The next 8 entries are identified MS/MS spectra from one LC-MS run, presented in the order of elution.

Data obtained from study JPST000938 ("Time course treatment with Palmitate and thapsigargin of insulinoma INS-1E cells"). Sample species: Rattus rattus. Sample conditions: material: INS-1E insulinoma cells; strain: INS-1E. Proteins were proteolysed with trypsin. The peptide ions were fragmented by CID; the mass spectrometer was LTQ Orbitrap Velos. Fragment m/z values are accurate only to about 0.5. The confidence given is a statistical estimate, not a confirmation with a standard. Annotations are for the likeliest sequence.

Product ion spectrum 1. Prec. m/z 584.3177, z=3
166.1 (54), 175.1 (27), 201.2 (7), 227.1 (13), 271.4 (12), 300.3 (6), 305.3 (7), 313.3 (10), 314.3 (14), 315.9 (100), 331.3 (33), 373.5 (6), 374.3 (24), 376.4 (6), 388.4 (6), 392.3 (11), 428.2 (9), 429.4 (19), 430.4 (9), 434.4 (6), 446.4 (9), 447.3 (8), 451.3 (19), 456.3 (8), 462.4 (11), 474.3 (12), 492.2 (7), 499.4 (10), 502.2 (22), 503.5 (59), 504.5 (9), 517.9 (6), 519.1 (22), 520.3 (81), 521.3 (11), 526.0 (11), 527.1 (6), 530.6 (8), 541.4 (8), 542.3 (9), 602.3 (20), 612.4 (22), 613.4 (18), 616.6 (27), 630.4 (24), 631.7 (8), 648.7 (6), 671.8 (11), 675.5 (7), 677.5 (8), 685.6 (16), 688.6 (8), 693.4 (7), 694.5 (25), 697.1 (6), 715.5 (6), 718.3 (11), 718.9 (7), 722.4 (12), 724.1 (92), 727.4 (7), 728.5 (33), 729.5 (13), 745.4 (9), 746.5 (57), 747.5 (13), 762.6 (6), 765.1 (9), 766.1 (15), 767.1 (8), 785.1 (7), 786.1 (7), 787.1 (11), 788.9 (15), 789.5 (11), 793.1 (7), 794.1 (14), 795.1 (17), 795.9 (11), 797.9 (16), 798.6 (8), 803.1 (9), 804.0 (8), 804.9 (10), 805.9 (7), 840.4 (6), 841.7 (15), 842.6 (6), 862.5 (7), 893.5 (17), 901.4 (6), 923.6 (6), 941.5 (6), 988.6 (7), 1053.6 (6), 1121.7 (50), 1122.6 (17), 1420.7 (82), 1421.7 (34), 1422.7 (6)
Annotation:
mz,ion
175.1,y1
331.3,y2
166.1,y2^2+
446.4,y3
630.4,y5
315.9,y5^2+
745.4,y6
503.5,y8^2+
616.6,y10^2+
392.3,b1
520.3,b2
746.5,b4
893.5,b5
1121.7,b7
1420.7,b10
788.9,b11^2+
313.3,y2-18
314.3,y2-17
428.2,y3-18
541.4,y4-18
542.3,y4-17
612.4,y5-18
727.4,y6-18
502.2,b2-18
728.5,b4-18
521.3,b2 isotope
729.5,b4-18 isotope
747.5,b4 isotope
1122.6,b7 isotope
1421.7,b10 isotope
ID: [iTRAQ8plex]-SQPEFLDAIDRR 0.99
Intensity explained: 53%

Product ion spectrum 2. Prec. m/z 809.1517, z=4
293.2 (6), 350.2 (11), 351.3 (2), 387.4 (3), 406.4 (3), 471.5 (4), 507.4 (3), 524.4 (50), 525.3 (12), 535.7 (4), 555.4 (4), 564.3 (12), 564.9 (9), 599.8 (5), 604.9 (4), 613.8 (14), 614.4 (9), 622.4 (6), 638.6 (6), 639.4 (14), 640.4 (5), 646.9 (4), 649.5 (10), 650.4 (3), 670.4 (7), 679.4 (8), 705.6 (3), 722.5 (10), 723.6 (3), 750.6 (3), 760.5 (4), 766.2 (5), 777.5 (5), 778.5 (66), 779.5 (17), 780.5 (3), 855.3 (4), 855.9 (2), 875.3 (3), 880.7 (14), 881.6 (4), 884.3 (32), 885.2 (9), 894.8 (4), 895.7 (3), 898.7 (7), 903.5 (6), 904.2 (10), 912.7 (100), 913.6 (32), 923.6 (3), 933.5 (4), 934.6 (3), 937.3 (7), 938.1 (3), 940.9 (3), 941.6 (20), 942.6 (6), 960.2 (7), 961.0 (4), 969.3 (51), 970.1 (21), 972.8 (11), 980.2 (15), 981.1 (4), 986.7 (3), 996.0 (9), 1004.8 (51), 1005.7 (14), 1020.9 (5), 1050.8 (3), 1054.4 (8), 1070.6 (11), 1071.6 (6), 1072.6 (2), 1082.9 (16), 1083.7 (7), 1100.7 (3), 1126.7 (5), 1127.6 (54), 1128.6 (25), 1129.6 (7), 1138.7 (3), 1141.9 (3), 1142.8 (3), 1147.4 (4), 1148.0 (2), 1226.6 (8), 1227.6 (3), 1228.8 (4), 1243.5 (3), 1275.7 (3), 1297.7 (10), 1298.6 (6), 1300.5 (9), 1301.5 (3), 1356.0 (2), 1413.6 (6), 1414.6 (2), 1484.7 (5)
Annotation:
mz,ion
387.4,y3
524.4,y4
639.4,y5
933.5,y7
1275.7,y11
884.3,y15^2+
912.7,y16^2+
969.3,y17^2+
1004.8,y18^2+
1082.9,y20^2+
1228.8,y22^2+
406.4,b1
679.4,b4
778.5,b5
941.6,b6
1070.6,b7
1127.6,b8
1226.6,b9
613.8,b9^2+
1297.7,b10
649.5,b10^2+
980.2,b16^2+
1100.7,b19^2+
760.5,b5-18
923.6,b6-18
525.3,y4 isotope
640.4,y5 isotope
779.5,b5 isotope
934.6,y7 isotope
942.6,b6 isotope
1071.6,b7 isotope
1128.6,b8 isotope
1227.6,b9 isotope
1298.6,b10 isotope
ID: [iTRAQ8plex]-TTDGVYEGVAIGGDRYPGSTFM[Oxidation]DHVLR 0.99
Intensity explained: 62%

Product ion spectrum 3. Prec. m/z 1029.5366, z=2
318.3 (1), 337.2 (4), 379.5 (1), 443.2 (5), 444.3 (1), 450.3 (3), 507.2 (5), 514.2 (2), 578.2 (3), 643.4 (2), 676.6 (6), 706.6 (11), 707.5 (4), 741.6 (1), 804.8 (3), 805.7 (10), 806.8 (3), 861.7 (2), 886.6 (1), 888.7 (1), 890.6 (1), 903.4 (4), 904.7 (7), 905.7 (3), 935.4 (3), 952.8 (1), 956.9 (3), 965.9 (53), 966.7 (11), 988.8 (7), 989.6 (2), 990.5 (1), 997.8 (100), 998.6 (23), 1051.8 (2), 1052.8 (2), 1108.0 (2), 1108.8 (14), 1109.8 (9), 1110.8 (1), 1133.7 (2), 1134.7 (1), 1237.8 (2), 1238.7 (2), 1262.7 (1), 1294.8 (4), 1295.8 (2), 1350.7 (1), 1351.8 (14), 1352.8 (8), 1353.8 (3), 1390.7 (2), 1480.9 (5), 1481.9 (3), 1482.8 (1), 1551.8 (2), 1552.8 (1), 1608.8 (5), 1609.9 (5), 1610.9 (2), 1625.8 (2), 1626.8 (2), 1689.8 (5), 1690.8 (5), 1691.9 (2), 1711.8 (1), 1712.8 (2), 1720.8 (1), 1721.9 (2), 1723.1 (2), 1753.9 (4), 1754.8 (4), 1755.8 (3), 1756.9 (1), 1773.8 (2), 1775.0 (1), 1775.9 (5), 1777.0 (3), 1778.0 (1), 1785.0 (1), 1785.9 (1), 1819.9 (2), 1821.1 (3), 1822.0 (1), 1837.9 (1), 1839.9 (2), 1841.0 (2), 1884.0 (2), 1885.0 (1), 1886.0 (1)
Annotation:
mz,ion
706.6,y3
805.7,y4
904.7,y5
1051.8,y6
1108.8,y7
1237.8,y8
1294.8,y9
1351.8,y10
676.6,y10^2+
1480.9,y11
1551.8,y12
1608.8,y13
1721.9,y14
935.4,y15^2+
337.2,b2
450.3,b3
507.2,b4
578.2,b5
1884.0,b15
806.8,y4 isotope
905.7,y5 isotope
1052.8,y6 isotope
1109.8,y7 isotope
1238.7,y8 isotope
1295.8,y9 isotope
1481.9,y11 isotope
1552.8,y12 isotope
1609.9,y13 isotope
1723.1,y14 isotope
1885.0,b15 isotope
ID: [Acetyl]-M[Oxidation]M[Oxidation]LGAEGGEGFVVK[iTRAQ8plex]VR 0.99
Intensity explained: 30%

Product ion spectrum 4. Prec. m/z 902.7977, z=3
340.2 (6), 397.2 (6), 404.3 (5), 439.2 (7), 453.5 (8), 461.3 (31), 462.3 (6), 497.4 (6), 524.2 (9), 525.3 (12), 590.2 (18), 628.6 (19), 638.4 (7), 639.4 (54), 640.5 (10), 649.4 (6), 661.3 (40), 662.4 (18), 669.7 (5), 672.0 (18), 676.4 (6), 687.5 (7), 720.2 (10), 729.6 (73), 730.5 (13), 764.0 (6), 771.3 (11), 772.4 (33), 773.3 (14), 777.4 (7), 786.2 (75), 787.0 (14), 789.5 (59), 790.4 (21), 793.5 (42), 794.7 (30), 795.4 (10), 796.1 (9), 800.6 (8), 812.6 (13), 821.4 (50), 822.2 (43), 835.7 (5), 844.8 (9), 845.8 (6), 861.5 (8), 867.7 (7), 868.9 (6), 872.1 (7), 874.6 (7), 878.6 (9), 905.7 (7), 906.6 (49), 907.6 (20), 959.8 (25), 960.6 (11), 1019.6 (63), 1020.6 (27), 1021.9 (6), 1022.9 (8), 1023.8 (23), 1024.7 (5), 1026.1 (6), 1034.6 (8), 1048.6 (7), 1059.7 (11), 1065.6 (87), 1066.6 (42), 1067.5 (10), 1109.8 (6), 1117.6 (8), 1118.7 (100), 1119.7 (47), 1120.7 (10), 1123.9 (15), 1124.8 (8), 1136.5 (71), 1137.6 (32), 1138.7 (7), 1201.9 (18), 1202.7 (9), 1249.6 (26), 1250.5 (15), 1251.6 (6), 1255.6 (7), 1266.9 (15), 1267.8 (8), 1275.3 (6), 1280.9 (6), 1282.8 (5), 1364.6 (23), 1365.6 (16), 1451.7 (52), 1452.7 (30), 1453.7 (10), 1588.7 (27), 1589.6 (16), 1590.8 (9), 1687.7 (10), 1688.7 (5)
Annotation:
mz,ion
404.3,y4
461.3,y5
590.2,y6
661.3,y7
789.5,y8
1065.6,y10
1136.5,y11
1249.6,y12
1364.6,y13
1451.7,y14
1588.7,y15
1687.7,y16
844.8,y16^2+
1034.6,y20^2+
525.3,b2
639.4,b3
793.5,b5
906.6,b6
1019.6,b7
1118.7,b8
628.6,b9^2+
672.0,b10^2+
729.6,b11^2+
786.2,b12^2+
821.4,b13^2+
959.8,b15^2+
1023.8,b16^2+
1123.9,b18^2+
1266.9,b22^2+
771.3,y8-18
772.4,y8-17
812.6,b13-18^2+
497.4,a2
878.6,a6
462.3,y5 isotope
640.5,b3 isotope
662.4,y7 isotope
773.3,y8-17 isotope
790.4,y8 isotope
907.6,b6 isotope
1020.6,b7 isotope
1066.6,y10 isotope
1119.7,b8 isotope
1137.6,y11 isotope
1250.5,y12 isotope
1365.6,y13 isotope
1452.7,y14 isotope
1589.6,y15 isotope
1688.7,y16 isotope
ID: [iTRAQ8plex]-GYNPGLLVHSDLAYLQAEGGGDR 0.99
Intensity explained: 76%

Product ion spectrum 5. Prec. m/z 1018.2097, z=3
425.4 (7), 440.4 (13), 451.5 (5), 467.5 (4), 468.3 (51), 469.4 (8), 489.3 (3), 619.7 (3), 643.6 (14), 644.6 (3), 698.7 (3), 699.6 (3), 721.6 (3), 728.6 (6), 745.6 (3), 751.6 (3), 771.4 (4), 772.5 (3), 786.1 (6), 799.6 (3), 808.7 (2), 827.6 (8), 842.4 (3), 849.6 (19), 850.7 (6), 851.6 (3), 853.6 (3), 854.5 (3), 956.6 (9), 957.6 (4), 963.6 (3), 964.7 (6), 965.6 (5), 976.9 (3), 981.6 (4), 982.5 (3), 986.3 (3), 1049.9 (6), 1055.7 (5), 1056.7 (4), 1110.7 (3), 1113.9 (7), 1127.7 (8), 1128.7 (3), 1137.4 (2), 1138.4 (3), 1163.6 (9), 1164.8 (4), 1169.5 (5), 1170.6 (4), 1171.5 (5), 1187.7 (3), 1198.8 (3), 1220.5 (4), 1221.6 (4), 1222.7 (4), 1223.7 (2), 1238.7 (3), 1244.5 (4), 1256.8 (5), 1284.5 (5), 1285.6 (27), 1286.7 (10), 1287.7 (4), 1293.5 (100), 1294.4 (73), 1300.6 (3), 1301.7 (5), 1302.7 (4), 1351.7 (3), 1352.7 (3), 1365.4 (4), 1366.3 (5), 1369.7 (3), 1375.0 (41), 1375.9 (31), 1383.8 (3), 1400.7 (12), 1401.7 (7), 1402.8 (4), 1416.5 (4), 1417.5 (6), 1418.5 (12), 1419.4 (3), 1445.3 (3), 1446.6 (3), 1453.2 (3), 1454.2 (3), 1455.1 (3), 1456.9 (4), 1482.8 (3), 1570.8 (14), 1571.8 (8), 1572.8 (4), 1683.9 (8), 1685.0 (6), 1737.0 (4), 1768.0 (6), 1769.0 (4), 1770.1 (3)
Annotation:
mz,ion
451.5,y1
721.6,y3
849.6,y4
964.7,y5
1127.7,y6
1198.8,y7
1285.6,y8
643.6,y8^2+
1400.7,y9
1570.8,y11
786.1,y11^2+
1683.9,y12
1113.9,y17^2+
1163.6,y18^2+
1293.5,y20^2+
468.3,b1
728.6,b3
956.6,b5
1055.7,b6
1256.8,b8
1369.7,b9
1482.8,b10
1768.0,b13
1301.7,b20^2+
1238.7,b8-18
1351.7,b9-18
440.4,a1
469.4,b1 isotope
850.7,y4 isotope
957.6,b5 isotope
1128.7,y6 isotope
1286.7,y8 isotope
1401.7,y9 isotope
1571.8,y11 isotope
1685.0,y12 isotope
1769.0,b13 isotope
ID: [iTRAQ8plex]-YPYVEVNSILGIDSAYDQNRK[iTRAQ8plex] 0.99
Intensity explained: 52%

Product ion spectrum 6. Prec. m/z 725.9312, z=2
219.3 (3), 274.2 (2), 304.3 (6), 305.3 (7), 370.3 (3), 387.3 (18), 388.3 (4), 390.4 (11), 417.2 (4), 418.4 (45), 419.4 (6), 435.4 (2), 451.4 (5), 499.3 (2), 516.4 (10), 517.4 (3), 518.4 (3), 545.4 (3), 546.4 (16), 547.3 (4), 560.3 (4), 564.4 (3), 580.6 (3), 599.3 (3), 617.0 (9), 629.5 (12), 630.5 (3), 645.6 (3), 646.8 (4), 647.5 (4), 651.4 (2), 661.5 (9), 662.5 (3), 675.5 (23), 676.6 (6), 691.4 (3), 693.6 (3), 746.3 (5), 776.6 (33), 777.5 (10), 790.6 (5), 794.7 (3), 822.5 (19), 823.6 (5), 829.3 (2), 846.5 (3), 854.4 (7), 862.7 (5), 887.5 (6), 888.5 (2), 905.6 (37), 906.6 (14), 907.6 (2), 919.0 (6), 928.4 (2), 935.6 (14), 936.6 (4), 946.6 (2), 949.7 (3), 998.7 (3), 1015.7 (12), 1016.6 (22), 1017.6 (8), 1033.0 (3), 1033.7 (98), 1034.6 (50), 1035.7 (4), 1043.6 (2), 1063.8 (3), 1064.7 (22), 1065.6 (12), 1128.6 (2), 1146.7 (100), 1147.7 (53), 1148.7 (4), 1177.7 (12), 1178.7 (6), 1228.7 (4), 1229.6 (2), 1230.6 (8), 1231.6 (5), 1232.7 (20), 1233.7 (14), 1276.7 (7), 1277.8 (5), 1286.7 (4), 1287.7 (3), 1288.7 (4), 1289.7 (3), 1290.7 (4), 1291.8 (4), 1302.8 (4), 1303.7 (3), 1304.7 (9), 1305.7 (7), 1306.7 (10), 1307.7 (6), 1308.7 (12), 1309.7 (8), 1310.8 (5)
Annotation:
mz,ion
274.2,y2
387.3,y3
516.4,y4
629.5,y5
776.6,y6
905.6,y7
1033.7,y8
418.4,b1
546.4,b2
675.5,b3
822.5,b4
935.6,b5
1064.7,b6
1177.7,b7
1276.7,b8
370.3,y3-17
887.5,y7-18
1015.7,y8-18
1016.6,y8-17
390.4,a1
518.4,a2
647.5,a3
388.3,y3 isotope
419.4,b1 isotope
547.3,b2 isotope
630.5,y5 isotope
676.6,b3 isotope
777.5,y6 isotope
823.6,b4 isotope
906.6,y7 isotope
936.6,b5 isotope
1017.6,y8-17 isotope
1034.6,y8 isotope
1065.6,b6 isotope
1178.7,b7 isotope
1277.8,b8 isotope
ID: [iTRAQ8plex]-IQEFIELVR 0.99
Intensity explained: 56%

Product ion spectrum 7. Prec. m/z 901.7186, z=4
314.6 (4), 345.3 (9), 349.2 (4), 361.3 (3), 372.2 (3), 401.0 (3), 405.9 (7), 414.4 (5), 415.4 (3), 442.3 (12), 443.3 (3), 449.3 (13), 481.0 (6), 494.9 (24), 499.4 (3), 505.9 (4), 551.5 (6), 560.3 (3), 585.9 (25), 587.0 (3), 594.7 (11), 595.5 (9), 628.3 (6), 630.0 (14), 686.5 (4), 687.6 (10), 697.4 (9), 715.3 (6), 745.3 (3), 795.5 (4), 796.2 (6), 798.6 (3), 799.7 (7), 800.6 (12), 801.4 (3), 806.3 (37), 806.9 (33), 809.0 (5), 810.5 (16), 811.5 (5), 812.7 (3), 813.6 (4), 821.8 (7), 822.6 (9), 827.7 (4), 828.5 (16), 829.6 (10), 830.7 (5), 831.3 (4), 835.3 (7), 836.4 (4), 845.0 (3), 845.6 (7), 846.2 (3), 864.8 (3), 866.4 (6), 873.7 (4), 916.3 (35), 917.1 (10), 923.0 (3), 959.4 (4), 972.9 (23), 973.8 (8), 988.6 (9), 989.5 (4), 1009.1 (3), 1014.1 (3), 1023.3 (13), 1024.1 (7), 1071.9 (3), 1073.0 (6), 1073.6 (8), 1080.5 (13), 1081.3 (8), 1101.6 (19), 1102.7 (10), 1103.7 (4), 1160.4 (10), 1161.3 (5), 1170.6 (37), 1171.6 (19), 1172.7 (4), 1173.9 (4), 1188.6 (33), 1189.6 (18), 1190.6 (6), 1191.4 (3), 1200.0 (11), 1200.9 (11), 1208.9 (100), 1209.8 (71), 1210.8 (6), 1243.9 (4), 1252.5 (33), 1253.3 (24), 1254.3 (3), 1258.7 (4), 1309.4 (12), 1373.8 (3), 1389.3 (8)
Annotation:
mz,ion
345.3,y3
686.5,y6
799.7,y7
1258.7,y11
630.0,y11^2+
1373.8,y12
687.6,y12^2+
845.0,y15^2+
916.3,y17^2+
972.9,y18^2+
1023.3,y19^2+
1080.5,y20^2+
1160.4,y21^2+
1208.9,y22^2+
806.3,y22^3+
1252.5,y23^2+
442.3,b1
499.4,b2
628.3,b3
715.3,b4
828.5,b5
988.6,b6
494.9,b6^2+
1101.6,b7
1188.6,b8
594.7,b8^2+
697.4,b4-18
810.5,b5-18
1170.6,b8-18
414.4,a1
1073.6,a7
811.5,b5-18 isotope
829.6,b5 isotope
989.5,b6 isotope
1102.7,b7 isotope
1171.6,b8-18 isotope
1189.6,b8 isotope
ID: [iTRAQ8plex]-HGESIC[Carbamidomethyl]LSPC[Carbamidomethyl]NTLAAVTDDFGRVILLDVAR 0.99
Intensity explained: 56%

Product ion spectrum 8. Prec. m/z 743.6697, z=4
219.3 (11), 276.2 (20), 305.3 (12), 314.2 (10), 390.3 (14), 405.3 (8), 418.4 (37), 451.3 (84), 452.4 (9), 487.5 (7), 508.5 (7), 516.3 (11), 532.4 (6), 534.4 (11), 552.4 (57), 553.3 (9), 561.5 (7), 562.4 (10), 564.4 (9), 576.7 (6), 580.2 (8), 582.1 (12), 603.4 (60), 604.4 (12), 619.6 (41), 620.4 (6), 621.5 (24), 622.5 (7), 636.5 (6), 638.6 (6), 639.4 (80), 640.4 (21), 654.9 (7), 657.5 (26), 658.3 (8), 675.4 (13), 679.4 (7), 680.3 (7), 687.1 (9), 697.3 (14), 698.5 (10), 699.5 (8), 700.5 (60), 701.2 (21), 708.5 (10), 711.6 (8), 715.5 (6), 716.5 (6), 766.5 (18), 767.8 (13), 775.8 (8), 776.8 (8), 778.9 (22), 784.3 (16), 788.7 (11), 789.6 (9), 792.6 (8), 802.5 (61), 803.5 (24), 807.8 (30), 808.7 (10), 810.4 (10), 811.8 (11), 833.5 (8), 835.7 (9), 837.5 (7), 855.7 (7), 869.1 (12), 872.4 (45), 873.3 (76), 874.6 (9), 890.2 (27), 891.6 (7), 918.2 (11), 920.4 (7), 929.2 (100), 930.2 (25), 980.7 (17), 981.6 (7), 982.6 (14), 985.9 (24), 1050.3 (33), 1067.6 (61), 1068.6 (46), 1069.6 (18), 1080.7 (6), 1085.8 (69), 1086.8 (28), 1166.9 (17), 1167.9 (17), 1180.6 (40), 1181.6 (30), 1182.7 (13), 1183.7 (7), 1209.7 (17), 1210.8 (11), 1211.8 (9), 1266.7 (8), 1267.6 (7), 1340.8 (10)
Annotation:
mz,ion
451.3,y1
552.4,y2
639.4,y3
802.5,y4
679.4,y9^2+
418.4,b1
621.5,b5^2+
807.8,b8^2+
872.4,b9^2+
929.2,b10^2+
985.9,b11^2+
1050.3,b12^2+
1085.8,b13^2+
534.4,y2-18
833.5,b2-17
390.3,a1
452.4,y1 isotope
553.3,y2 isotope
640.4,y3 isotope
803.5,y4 isotope
ID: [iTRAQ8plex]-LK[iTRAQ8plex]DFEPYLEILEAYSTK[iTRAQ8plex] 0.99
Intensity explained: 38%